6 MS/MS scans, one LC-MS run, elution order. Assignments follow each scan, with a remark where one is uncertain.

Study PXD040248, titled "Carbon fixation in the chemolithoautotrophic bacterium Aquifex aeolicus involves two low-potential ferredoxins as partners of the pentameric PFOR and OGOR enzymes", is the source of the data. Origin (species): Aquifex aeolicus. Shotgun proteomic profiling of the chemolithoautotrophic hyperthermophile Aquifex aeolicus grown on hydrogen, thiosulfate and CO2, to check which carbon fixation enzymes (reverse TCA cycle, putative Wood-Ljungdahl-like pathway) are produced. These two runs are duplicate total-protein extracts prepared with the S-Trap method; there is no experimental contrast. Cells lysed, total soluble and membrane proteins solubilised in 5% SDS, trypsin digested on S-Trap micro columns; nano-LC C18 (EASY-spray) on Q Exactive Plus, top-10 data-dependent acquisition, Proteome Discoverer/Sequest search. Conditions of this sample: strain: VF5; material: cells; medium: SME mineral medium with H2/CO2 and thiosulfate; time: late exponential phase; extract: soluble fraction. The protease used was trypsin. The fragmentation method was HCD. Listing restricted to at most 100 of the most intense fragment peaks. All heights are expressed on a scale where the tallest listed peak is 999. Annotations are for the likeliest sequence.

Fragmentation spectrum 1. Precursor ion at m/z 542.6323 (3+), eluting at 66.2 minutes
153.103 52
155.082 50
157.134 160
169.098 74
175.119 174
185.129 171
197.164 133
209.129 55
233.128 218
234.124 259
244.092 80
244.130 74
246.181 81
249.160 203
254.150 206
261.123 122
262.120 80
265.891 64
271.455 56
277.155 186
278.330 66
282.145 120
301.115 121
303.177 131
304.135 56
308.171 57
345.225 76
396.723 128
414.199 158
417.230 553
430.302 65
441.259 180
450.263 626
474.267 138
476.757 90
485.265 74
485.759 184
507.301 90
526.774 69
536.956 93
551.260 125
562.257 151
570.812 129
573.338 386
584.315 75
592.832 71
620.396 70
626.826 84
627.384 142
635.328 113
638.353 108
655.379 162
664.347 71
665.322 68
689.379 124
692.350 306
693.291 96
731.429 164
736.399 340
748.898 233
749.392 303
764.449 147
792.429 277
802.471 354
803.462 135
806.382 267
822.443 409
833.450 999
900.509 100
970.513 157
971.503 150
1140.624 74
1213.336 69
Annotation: y(1)+ 175.119, int PY-CO 233.128, int NE 244.092, int PY 261.123, int NEG 301.115, int GIH 308.171, y(3)+ 345.225, b(7)++ 396.723, int INEG 414.199, y(7)++ 417.230, y(4)+ 474.267, y(8)-H2O++ 476.757, b(4)+ 485.265, y(8)++ 485.759, b(9)++ 526.774, y(10)++ 570.812, y(5)+ 573.338, y(11)-NH3++ 626.826, a(6)+ 627.384, y(11)++ 635.328, b(6)-NH3+ 638.353, b(6)+ 655.379, y(12)++ 692.350, y(6)+ 736.399, y(13)++ 748.898, b(7)+ 792.429, y(7)+ 833.450, y(8)+ 970.513, y(10)+ 1140.624
Peptide matches:
- KINEGIHPYVEGIR selected as M+1 | high
Monoisotopic mass: 1623.8733 Da
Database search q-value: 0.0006
Source protein: Glycerol-3-phosphate dehydrogenase [NAD(P)+] (gpsA, O67555)
Location: 39-52
Order not fixed by the main ion series: G5-I6, G12-I13

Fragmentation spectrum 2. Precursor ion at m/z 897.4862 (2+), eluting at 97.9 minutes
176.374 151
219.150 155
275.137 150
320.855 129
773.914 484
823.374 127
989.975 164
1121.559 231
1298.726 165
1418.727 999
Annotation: a(2)+ 219.150, y(15)++ 773.914, y(11)+ 1121.559, y(14)+ 1418.727
Peptide matches:
- FVKPSIETFQAAAANAK selected as M+1 | low

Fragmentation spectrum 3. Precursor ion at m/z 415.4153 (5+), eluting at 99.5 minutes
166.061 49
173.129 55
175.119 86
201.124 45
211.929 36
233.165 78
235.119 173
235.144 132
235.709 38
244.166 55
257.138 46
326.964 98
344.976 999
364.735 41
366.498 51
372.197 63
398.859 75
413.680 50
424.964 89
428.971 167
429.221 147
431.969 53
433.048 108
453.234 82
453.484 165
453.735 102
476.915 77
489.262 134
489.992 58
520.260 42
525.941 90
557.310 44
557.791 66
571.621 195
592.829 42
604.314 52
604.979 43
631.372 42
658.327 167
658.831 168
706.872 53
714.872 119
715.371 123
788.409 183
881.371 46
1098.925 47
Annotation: y(1)+ 175.119, a(2)+ 235.144, y(8)+++ 372.197, y(11)+++ 476.915, y(7)++ 489.262, y(12)+++ 525.941, y(8)++ 557.791, y(13)+++ 571.621, y(10)++ 658.327, y(10)++ 13C 658.831, y(11)++ 714.872, y(11)++ 13C 715.371, y(12)++ 788.409
Peptide matches:
- VYPHFLSNHLREEFQR selected as M+1 | fairly high
Monoisotopic mass: 2071.0388 Da
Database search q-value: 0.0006
Source protein: Glycerol-3-phosphate dehydrogenase [NAD(P)+] (gpsA, O67555)
Location: 309-324
Order not fixed by the main ion series: V1-P3, S7-N8, L10-Q15

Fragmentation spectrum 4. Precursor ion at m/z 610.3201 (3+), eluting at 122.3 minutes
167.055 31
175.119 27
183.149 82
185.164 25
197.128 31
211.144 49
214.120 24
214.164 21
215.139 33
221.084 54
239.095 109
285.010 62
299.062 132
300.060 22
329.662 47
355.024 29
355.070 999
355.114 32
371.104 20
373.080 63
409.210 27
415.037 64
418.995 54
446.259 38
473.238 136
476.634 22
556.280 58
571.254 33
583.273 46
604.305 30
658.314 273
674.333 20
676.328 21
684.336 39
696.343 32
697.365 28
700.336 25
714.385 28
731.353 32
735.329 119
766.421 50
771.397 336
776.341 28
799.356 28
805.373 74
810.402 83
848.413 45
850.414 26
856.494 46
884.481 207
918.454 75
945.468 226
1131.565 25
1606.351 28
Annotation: b(5)++ 329.662, y(4)+ 446.259, y(8)++ 473.238, int PLC[Carbamidomethyl]EA 571.254, b(5)+ 658.314, int PLC[Carbamidomethyl]EAL 684.336, y(6)+ 735.329, b(6)+ 771.397, y(7)+ 848.413, b(7)+ 884.481, y(8)+ 945.468
Peptide matches:
- [Carbamidomethyl]-VRTEDLLPLC[Carbamidomethyl]EALDK | very low
- VRTED[Carbamidomethyl]LLPLC[Carbamidomethyl]EALDK | very low
- VRTE[Carbamidomethyl]DLLPLC[Carbamidomethyl]EALDK | very low
The fragments leave the site open.

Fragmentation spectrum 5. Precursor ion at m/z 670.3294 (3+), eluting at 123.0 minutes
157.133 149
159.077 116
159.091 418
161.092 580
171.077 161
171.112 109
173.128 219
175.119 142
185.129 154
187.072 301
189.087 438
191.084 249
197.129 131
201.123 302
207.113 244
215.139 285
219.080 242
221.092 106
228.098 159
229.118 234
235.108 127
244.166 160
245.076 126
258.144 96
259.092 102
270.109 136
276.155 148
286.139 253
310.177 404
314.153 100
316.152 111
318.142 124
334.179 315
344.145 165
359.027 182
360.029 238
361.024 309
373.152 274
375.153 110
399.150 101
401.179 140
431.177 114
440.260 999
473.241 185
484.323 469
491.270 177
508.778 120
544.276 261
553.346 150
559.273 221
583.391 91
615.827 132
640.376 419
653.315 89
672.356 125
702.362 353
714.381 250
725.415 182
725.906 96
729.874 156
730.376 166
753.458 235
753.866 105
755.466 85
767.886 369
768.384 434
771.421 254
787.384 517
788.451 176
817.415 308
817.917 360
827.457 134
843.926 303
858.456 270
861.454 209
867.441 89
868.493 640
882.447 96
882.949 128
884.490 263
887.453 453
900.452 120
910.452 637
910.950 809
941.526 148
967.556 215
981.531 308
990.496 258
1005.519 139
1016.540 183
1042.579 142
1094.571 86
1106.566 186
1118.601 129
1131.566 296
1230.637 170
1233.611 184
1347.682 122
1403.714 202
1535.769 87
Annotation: a(2)+ 161.092, b(2)-H2O+ 171.077, b(2)+ 189.087, b(3)-H2O+ 228.098, int GEV 286.139, y(2)+ 310.177, b(4)+ 375.153, y(3)+ 473.241, y(4)+ 544.276, y(12)++ 702.362, y(6)+ 714.381, y(13)++ 767.886, b(15)++ 768.384, y(14)++ 817.415, y(14)++ 13C 817.917, y(7)+ 861.454, y(16)++ 910.452, y(16)++ 13C 910.950, y(8)+ 990.496, y(9)+ 1118.601, y(10)+ 1233.611, y(12)+ 1403.714, b(15)+ 1535.769
Peptide matches:
- STGEVMGIDKEFGLAYYK selected as M+1 | high
Monoisotopic mass: 2006.9659 Da
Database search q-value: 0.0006
Source protein: Carbamoyl phosphate synthase large chain, C-terminal section (carB2, O67233)
Location: 372-389
Order not fixed by the main ion series: S1-T2, G3-E4, G7-I8, G13-L14, Y17-K18

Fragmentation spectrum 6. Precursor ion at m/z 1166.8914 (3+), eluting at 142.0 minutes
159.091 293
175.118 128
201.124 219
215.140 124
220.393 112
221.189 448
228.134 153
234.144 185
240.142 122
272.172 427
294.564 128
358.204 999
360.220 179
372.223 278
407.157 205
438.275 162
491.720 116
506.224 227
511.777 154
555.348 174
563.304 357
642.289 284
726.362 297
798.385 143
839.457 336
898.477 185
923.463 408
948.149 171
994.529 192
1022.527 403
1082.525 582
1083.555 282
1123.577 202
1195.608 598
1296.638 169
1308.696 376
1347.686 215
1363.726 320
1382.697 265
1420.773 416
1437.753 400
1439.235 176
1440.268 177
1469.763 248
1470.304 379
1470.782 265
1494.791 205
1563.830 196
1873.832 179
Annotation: immonium W 159.091, y(2)+ 234.144, b(9)++ 511.777, y(5)+ 563.304, b(5)+ 642.289, y(6)+ 726.362, b(14)++ 798.385, y(7)+ 839.457, b(8)+ 923.463, a(9)+ 994.529, b(9)+ 1022.527, y(9)+ 1082.525, b(10)+ 1123.577, y(10)+ 1195.608, y(11)+ 1308.696, y(12)+ 1437.753, b(16)+ 1873.832
Peptide matches:
- VHFEEPALVTDLEDYDWEILNEIYSELSK selected as M+2 | high
Monoisotopic mass: 3495.6610 Da
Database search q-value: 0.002
Source protein: 5-methyltetrahydropteroyltriglutamate--homocysteine methyltransferase (metE, O67606)
Location: 209-237
Order not fixed by the main ion series: V1-E5, P6-L8, D11-D14, Y15-D16, N21-E22, S25-L27, S28-K29